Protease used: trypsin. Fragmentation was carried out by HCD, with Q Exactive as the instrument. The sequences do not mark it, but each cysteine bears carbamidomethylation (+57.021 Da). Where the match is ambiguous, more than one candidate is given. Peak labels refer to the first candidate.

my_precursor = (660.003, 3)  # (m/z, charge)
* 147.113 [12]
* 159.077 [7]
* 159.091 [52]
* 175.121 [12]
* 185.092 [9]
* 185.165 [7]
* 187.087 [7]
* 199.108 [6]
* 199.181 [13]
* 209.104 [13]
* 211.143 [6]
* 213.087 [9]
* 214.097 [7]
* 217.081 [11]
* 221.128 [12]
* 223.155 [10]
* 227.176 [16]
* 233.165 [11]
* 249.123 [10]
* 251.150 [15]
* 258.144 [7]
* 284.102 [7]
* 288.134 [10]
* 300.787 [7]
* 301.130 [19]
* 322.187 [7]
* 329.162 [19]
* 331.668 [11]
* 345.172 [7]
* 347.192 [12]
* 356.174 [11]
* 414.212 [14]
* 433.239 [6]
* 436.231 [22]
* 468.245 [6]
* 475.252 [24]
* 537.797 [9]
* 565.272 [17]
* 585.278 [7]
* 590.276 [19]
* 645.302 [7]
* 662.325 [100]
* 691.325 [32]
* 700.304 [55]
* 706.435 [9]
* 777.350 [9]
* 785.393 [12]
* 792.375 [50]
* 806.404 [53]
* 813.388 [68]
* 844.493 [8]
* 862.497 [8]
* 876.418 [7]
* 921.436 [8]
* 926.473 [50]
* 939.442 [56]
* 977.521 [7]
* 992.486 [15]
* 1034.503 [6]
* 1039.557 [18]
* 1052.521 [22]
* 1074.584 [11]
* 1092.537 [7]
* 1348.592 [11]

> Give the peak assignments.
147.11 → y1
347.19 → y3
475.25 → y5
590.28 → y6
691.33 → y7
792.38 → y8
939.44 → y9
1052.52 → y10
301.13 → b2
414.21 → b3
585.28 → b5
700.30 → b6
813.39 → b7
926.47 → b8
1039.56 → b9
258.14 → y2-H2O
921.44 → y9-H2O
785.39 → a7
199.18 → internal II-CO
217.08 → internal TD
221.13 → internal FT-CO
223.16 → internal HL-CO
227.18 → internal II
249.12 → internal FT
251.15 → internal HL

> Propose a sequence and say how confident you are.
1. YHLGNDIILFTTDGAAEK [99%]

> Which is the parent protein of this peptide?
Beta-galactosidase (Glb1, A6I3N5), residues 210 to 227.

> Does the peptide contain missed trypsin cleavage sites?
None present.